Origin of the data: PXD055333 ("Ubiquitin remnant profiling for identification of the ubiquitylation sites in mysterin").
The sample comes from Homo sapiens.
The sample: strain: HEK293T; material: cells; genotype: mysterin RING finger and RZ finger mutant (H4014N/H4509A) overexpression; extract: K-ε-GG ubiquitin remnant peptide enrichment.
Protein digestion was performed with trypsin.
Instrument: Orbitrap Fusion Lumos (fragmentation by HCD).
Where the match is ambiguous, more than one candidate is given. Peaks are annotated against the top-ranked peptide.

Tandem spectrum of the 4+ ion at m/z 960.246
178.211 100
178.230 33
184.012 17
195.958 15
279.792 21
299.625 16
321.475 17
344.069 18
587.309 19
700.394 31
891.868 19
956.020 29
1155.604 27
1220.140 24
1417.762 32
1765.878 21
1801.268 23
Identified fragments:
| m/z | ion |
|---|---|
| 587.309 | y(5)+ |
| 700.394 | y(6)+ |
| 1155.604 | y(18)++ |
| 1220.140 | y(19)++ |
Proposed peptide: IGDQEFDSLPALLEFYK[GG]IHYLDTTTLIEPVSR - low